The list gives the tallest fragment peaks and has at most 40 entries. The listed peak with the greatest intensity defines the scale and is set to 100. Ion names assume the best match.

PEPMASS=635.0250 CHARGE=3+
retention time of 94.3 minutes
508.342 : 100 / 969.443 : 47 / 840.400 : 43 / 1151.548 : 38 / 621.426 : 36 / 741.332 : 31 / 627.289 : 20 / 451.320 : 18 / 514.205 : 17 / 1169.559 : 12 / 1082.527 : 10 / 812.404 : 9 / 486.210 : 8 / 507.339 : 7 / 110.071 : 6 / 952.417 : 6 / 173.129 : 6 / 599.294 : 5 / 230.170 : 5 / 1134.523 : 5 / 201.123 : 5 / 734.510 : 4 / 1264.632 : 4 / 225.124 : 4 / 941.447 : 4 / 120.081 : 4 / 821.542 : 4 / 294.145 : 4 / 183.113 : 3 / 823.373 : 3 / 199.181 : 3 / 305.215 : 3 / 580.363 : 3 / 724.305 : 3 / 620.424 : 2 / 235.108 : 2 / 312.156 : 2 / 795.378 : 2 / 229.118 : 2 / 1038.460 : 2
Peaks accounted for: y2 at 508.342, b8 at 969.443, b7 at 840.400, b10-H2O at 1151.548, y3 at 621.426, b6 at 741.332, b5 at 627.289, y1 at 451.320, b4 at 514.205, b10 at 1169.559, b9 at 1082.527, a7 at 812.404, a4 at 486.210, immonium H at 110.071, b8-NH3 at 952.417, int LS-CO at 173.129, a5 at 599.294, int LS at 201.123, y4 at 734.510, b11-H2O at 1264.632, a8 at 941.447, immonium F at 120.081, y5 at 821.542, int LS-H2O at 183.113, b7-NH3 at 823.373, cleaved tag at 305.215, b6-NH3 at 724.305, a2 at 235.108, int VE at 229.118
Interpretation: DFNHINVELSLLGK(tmtpro)
Confidence: almost certain, 99%
Formula: C80[13C]7H140N20[15N]2O25; Monoisotopic mass: 1902.0536 Da; Stretches of unproven order: D1-H4

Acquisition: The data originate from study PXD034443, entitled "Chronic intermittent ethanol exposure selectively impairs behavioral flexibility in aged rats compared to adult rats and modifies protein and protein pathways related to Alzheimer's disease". Species of origin: Rattus norvegicus. Conditions of this sample: material: hippocampus; time: young adult (8 weeks old at start); tmt mix: ethanol gavage and water gavage rats; fraction: 2. The peptides result from digestion with trypsin. Data acquired on Q Exactive HF.